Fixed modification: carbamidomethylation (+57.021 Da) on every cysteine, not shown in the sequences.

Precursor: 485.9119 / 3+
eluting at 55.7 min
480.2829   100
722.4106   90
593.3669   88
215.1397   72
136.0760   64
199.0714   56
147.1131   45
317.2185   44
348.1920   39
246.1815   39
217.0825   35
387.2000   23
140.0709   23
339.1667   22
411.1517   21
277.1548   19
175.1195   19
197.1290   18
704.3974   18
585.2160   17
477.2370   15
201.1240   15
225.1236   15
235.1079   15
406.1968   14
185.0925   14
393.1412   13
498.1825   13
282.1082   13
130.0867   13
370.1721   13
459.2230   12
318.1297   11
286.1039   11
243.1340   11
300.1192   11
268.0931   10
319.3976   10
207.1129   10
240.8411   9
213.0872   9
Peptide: ETSESSLELYAVK [near certain]
Modified residues: none
Molecular formula: C63H102N14O25
Share of listed intensity explained: 76%
Bond coverage: 7 of 12
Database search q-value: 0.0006
Source protein: Titin (Ttn, A2ASS6)
Position in protein: 5145-5157
Taxon: Mus musculus
Measured neutral mass: 1454.714 Da
Residues the ladder does not order: E1-S3, E4-L7
Matched peaks:
130.0867 → y1-NH3
136.0760 → immonium Y
147.1131 → y1
199.0714 → internal-SE-H2O
201.1240 → internal-SL
207.1129 → internal-YA-CO
213.0872 → b2-H2O
215.1397 → internal-LE-CO
217.0825 → internal-SE
225.1236 → internal-LE-H2O
235.1079 → internal-YA
243.1340 → internal-LE
246.1815 → y2
277.1548 → internal-LY
300.1192 → b3-H2O
317.2185 → y3
318.1297 → b3
348.1920 → internal-LYA
406.1968 → internal-ELY
477.2370 → internal-ELYA
480.2829 → y4
593.3669 → y5
704.3974 → y6-H2O
722.4106 → y6

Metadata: The sample was taken from Mus musculus. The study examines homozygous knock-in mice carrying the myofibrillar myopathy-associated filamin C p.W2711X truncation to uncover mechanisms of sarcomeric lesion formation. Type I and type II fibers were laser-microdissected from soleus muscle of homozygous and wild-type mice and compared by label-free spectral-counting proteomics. Recorded for this sample: material: soleus muscle fiber sarcoplasm, laser-microdissected; extract: tryptic digest. Proteins were digested with trypsin. Source instrument: Q Exactive.